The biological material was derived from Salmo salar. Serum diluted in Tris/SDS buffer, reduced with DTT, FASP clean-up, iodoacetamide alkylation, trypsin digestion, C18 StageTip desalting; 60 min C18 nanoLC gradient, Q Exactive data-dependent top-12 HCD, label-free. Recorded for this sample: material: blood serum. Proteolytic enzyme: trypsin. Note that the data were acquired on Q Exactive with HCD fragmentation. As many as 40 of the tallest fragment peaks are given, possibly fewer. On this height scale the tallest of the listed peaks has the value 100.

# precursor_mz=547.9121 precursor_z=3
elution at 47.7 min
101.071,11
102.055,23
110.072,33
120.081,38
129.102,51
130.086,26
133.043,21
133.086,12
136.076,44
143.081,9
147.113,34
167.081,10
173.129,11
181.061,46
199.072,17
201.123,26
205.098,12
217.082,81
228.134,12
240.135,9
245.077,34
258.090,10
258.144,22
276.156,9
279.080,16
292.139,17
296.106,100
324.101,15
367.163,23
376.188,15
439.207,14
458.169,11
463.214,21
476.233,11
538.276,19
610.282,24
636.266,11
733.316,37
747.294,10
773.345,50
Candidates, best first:
* DEQ[Ammonia-loss]GHFVLPC[Carbamidomethyl]AEEK [35%]
Marked peaks:
| m/z | ion |
|---|---|
| 217.082 | a2 |
| 129.102 | y1-H2O |
| 120.081 | F immonium |
| 733.316 | y6 |
| 147.113 | y1 |
| 245.077 | b2 |
| 110.072 | H immonium |
| 130.086 | y1-NH3 |
| 102.055 | E immonium |
| 367.163 | y6++ |
| 258.144 | y2-H2O |
| 133.043 | C(cam) immonium |
| 458.169 | int PC[Carbamidomethyl]AE |
| 476.233 | y4 |
| 636.266 | y5 |
| 276.156 | y2 |